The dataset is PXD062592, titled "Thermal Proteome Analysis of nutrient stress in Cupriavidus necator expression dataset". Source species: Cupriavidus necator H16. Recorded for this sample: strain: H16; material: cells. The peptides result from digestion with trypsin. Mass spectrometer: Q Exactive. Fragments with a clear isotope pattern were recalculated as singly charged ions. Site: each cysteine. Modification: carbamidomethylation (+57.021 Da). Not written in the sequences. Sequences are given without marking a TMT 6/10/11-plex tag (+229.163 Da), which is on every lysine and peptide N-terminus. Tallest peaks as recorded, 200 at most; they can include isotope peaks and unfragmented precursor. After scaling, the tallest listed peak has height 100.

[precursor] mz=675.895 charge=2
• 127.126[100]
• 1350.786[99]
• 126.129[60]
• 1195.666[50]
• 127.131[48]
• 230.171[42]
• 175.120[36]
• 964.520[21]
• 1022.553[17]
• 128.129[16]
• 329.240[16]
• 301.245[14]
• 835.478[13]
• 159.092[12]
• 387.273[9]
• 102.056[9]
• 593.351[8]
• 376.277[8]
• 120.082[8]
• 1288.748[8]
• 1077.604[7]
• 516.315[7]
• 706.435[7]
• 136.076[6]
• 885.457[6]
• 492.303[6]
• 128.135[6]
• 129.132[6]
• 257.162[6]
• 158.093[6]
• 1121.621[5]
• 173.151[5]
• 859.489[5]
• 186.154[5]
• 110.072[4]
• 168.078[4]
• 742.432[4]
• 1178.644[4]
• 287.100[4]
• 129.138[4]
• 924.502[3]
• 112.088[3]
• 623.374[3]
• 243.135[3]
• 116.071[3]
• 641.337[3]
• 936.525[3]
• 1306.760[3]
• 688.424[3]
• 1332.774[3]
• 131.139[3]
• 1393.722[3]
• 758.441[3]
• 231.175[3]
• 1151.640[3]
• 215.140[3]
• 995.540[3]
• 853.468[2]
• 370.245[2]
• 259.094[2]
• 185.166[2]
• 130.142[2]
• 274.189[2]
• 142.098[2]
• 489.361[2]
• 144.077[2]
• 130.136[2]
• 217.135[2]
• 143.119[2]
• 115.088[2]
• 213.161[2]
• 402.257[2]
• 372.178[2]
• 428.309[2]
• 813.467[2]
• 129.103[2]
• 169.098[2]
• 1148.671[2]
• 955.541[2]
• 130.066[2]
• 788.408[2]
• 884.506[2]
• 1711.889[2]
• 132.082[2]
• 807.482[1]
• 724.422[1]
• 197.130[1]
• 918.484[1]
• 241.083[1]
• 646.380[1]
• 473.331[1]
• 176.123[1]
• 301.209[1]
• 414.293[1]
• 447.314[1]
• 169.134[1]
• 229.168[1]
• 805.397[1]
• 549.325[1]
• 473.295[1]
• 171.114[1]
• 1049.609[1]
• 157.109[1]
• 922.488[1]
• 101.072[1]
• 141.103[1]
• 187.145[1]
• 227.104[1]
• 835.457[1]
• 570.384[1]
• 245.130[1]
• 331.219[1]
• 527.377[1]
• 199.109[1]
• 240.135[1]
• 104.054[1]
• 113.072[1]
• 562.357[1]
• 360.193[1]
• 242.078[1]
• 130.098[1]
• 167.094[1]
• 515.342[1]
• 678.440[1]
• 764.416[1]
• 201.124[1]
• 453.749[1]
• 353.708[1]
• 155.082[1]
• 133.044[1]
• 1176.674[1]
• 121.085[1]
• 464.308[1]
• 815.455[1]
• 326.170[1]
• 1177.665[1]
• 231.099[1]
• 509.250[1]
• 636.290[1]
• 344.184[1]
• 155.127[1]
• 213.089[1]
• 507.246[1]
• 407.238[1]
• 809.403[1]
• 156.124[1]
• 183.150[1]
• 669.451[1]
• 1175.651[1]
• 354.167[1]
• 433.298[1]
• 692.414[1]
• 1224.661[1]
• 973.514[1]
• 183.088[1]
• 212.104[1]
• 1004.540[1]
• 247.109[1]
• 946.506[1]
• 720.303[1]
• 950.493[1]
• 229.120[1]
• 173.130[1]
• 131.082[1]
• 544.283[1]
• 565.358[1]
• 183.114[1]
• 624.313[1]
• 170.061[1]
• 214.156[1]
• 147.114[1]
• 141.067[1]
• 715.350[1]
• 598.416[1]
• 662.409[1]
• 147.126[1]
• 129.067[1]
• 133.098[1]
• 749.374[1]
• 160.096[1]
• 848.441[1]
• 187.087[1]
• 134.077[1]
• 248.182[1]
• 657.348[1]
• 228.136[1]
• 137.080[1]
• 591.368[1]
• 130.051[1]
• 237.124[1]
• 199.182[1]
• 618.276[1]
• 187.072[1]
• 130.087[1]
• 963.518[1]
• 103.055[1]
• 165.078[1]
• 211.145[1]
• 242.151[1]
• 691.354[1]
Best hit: VYTLEELVR
Assignment confidence: 99%
Alternative assignments: -
Modified residues: only the fixed ones
Elemental formula: C59[13C]4H104N13[15N]O18
Matched intensity: 68%
Bonds covered: 8 of 8
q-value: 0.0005
Protein: Complex I NDUFA9 subunit family protein (H16_A0251, Q0KF18)
Position in protein: 241-249
Taxon: Cupriavidus necator
Neutral mass: 1349.775 Da
Interpreted peaks: immonium E (102.056); immonium R-NH3 (112.088); reporter ion (126.129); reporter ion (127.126); reporter ion (127.131); reporter ion (128.129); reporter ion (128.135); reporter ion (129.132); reporter ion (129.138); reporter ion (130.136); reporter ion (130.142); reporter ion (131.139); immonium Y (136.076); immonium Y iso1 (137.080); y1-H2O (157.109); y1-NH3 (158.093); y1 (175.120); y1 iso1 (176.123); cleaved tag (230.171); cleaved tag iso1 (231.175); y2-NH3 (257.162); y2 (274.189); a1 (301.245); TLE-H2O internal (326.170); b1 (329.240); TLE internal (344.184); LEE-H2O internal (354.167); y3-NH3 (370.245); LEE internal (372.178); y3 (387.273); a2 (464.308); b2 (492.303); YTLE internal (507.246); y4 (516.315); a3 (565.358); b3 (593.351); a4 (678.440); b4-H2O (688.424); b4 (706.435); y6 (758.441); a5 (807.482); b5 (835.478); y7 (859.489); a6 (936.525); b6-H2O (946.506); b6 (964.520); y8-H2O (1004.540); y8 (1022.553); a7 (1049.609); b7 (1077.604); b8 (1176.674); parent (1350.786)